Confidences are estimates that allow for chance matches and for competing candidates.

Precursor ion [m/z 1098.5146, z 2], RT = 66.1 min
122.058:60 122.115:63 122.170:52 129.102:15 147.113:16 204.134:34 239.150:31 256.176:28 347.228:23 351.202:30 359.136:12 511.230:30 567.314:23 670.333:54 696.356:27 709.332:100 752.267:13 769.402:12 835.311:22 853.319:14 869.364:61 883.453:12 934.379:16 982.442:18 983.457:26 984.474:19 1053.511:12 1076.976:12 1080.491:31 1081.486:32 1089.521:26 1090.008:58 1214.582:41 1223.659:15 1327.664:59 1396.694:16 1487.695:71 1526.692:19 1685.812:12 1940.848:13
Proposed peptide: VRPAMDVNTTEIC(cam)PTC(cam)FGK
Est. probability: 99%
Alternatives: n/a
Modified residues: carbamidomethylation on C13 and carbamidomethylation on C16 | Molecular formula: C92H150N26O30S3 | Error: -1.2 ppm | Intensity explained: 58% | Backbone bonds with an ion: 11 of 18 | Stretches of unproven order: V1-R2, P3-D6, T9-E11, P14-T15
What each peak is:
122.058 60 ?
122.115 63 ?
122.170 52 ?
129.102 15 y1-H2O
147.113 16 y1
204.134 34 y2
239.150 31 b2-NH3
256.176 28 b2
347.228 23 ?
351.202 30 y3
359.136 12 C(cam)PT internal
511.230 30 y4
567.314 23 ?
670.333 54 b6
696.356 27 ?
709.332 100 y6
752.267 13 ?
769.402 12 b7
835.311 22 ?
853.319 14 ?
869.364 61 y7
883.453 12 b8
934.379 16 ?
982.442 18 y8
983.457 26 ?
984.474 19 ?
1053.511 12 ?
1076.976 12 ?
1080.491 31 ?
1081.486 32 ?
1089.521 26 ?
1090.008 58 parent-NH3^2
1214.582 41 b11
1223.659 15 ?
1327.664 59 b12
1396.694 16 ?
1487.695 71 b13
1526.692 19 y13
1685.812 12 ?
1940.848 13 y17

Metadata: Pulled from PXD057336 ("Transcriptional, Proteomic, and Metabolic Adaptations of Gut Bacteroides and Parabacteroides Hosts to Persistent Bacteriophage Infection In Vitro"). Proteolysis: trypsin. Data were collected with HCD fragmentation on Orbitrap Exploris 480.